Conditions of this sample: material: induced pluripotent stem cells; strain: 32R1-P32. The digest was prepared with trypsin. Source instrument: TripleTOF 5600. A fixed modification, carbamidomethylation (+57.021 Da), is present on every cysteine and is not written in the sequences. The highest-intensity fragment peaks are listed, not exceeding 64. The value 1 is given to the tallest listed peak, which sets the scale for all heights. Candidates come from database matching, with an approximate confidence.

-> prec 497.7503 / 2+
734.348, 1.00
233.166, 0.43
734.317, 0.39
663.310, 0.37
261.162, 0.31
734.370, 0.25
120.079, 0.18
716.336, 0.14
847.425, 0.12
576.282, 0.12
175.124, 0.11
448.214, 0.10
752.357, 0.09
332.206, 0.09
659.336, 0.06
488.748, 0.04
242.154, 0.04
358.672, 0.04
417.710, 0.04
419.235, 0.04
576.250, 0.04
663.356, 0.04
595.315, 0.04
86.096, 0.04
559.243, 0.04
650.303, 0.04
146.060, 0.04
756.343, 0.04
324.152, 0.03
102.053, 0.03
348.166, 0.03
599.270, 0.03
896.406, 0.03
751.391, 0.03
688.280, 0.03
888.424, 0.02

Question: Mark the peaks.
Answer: 448.214 (y4); 576.282 (y5); 663.310 (y6); 734.348 (y7); 847.425 (y8); 261.162 (b2); 332.206 (b3); 419.235 (b4); 559.243 (y5-NH3); 716.336 (y7-H2O); 358.672 (y7-H2O^2); 233.166 (a2); 488.748 (p-H2O^2); 86.096 (immonium L/I); 120.079 (immonium F)

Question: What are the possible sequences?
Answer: FLASQSADR (0.99)

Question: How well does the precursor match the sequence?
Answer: Calculated m/z: 497.7513; error: -1.9 ppm.

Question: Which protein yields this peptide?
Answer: Autism susceptibility gene 2 protein (AUTS2, Q8WXX7), residues 502 to 510.

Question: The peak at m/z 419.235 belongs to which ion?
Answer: The signal at m/z 419.235 corresponds to b4, namely the first 4 residues (FLAS), charge 1+.

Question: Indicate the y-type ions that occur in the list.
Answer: y4, y5, y6, y7 and y8.